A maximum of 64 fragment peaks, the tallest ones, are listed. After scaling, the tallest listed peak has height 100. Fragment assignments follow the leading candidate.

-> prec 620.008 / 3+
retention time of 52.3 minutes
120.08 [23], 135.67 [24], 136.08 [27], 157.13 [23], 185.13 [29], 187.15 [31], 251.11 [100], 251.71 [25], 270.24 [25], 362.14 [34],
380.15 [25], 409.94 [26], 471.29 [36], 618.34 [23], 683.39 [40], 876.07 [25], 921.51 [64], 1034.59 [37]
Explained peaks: 921.51 y8, 1034.59 y9, 683.39 y12(2+), 380.15 b3, 362.14 b3-18, 251.11 a2, 157.13 int(AL-28), 185.13 int(AL), 120.08 F immonium, 136.08 Y immonium
Shortlist: {"DYTLFALIDGVVKFEK": 0.90}
Elemental formula: C89H136N18O25
Calculated monoisotopic mass: 1856.9924 Da
Share of listed intensity explained: 65%
Bond coverage: 4 of 15
Protein match: Large ribosomal subunit protein bL27 (rpmA, A0A4P6HGY1)
Observed mass: 1857.002 Da

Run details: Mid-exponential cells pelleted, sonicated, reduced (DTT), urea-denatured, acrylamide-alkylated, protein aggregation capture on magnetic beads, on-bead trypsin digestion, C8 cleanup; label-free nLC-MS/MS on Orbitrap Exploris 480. Conditions of this sample: material: cells; genotype: wild type; treatment: electron donor: ethanol; dose: 20 mM; medium: sulfate basal medium with cobalt and vitamin B12; time: mid-exponential phase. Digest: trypsin. Fragment spectra were generated by HCD and measured on Orbitrap Exploris 480.